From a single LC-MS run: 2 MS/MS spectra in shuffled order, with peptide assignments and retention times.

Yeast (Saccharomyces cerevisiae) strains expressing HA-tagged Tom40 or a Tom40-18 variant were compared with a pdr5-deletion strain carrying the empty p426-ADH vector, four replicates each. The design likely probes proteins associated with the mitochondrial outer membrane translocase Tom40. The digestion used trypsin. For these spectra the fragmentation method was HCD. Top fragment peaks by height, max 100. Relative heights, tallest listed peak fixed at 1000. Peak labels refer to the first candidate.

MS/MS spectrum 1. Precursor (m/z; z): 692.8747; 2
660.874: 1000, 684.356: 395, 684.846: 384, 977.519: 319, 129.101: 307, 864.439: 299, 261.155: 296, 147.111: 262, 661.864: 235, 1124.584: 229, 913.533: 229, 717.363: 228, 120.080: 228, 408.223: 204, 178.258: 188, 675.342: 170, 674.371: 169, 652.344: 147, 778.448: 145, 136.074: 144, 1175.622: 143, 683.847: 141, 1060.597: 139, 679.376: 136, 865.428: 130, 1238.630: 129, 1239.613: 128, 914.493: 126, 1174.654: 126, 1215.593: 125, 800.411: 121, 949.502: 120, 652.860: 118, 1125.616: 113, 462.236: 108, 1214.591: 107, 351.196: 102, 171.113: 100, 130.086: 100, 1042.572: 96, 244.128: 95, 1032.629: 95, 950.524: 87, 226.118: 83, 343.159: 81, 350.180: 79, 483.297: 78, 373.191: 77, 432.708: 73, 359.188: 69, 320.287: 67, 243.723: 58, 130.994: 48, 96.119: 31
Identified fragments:
120.080 imm F
129.101 y1-H2O
130.086 y1-NH3
147.111 y1
244.128 y2-NH3
261.155 y2
350.180 b6-H2O++
359.188 b6++
408.223 y3
483.297 b4
660.874 parent-CH4SO++
684.356 parent-NH3++
717.363 b6
864.439 b7
977.519 b8
1124.584 b9
1238.630 b10
Proposed sequence: RVINSM[+15.9949]FIFNK (99%)
Eluted at 76.8 min

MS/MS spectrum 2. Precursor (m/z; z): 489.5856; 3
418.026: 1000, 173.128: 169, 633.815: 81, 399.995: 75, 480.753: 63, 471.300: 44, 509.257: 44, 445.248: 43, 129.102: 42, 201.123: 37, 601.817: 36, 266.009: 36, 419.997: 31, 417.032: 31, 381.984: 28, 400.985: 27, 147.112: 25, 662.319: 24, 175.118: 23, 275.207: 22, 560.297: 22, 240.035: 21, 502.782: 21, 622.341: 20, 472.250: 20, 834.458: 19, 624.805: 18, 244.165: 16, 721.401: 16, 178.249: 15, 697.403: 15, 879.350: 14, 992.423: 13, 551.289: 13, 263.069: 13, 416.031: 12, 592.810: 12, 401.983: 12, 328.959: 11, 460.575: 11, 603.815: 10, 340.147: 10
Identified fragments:
129.102 y1-H2O
147.112 y1
173.128 a2
201.123 b2
275.207 y2
460.575 y12+++
502.782 y9++
551.289 y10-H2O++
560.297 y10++
601.817 y11-CH4SO++
624.805 y11-H2O++
633.815 y11++
697.403 y6
834.458 y7
Proposed sequence: SIM[+15.9949]DGIHDGHIKK (99%)
Eluted at 46.3 min